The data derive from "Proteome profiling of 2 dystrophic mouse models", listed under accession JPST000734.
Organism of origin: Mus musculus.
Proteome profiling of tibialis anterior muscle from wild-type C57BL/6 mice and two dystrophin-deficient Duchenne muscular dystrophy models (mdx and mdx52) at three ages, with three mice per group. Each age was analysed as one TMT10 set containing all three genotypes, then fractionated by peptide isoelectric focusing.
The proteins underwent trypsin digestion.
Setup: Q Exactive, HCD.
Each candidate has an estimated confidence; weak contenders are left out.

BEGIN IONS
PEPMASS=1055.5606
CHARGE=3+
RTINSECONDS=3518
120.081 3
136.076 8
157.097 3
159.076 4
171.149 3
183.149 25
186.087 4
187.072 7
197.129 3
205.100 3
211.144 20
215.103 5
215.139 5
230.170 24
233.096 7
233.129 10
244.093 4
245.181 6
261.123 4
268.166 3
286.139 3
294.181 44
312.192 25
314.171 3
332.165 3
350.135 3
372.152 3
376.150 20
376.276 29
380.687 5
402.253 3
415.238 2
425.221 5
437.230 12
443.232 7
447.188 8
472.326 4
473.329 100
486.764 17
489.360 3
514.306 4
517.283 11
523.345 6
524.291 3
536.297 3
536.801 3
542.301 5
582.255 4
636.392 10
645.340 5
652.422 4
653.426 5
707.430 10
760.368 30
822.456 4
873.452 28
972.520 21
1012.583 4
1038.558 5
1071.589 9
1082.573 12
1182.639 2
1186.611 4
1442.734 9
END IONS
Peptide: (tmt)-TADQDLVVDAGQPLTMVVPYDAYPK(tmt) (very high)
PTMs: a TMT 6/10/11-plex tag on the N-terminus and a TMT 6/10/11-plex tag on K25
Calculated mass: 3163.6517 Da
Explained intensity: 84%
Protein match: Titin (Ttn, A2ASS6)
Location: 14793-14817
Observed mass: 3163.660 Da
Residues whose order the peaks leave open: T1-A2, A10-Q12, P13-V18, P19-Y20
Peak annotations: [(473.329, "y2+"), (294.181, "internal PLT-H2O"), (760.368, "b5+"), (376.276, "y1+"), (873.452, "b6+"), (183.149, "internal PL-CO"), (312.192, "internal PLT"), (230.170, "tag ion"), (972.520, "b7+"), (211.144, "internal PL"), (376.150, "internal PYD"), (1082.573, "y7+"), (517.283, "b3+"), (233.129, "internal PY-CO"), (707.430, "y4+"), (636.392, "y3+"), (1071.589, "b8+"), (1442.734, "b12+"), (447.188, "internal PYDA"), (136.076, "immonium Y"), (443.232, "internal PLTM"), (187.072, "internal AD"), (233.096, "internal TM"), (542.301, "internal PLTMV"), (215.103, "internal VD"), (215.139, "internal LT"), (645.340, "b4+"), (159.076, "internal AD-CO"), (186.087, "internal GQ"), (1186.611, "b9+"), (261.123, "internal PY"), (822.456, "y5+"), (244.093, "internal DQ"), (314.171, "internal VVD"), (205.100, "internal TM-CO"), (332.165, "internal TMV"), (197.129, "internal VP"), (402.253, "b2+"), (372.152, "internal DAGQ"), (286.139, "internal VDA"), (350.135, "internal YDA")]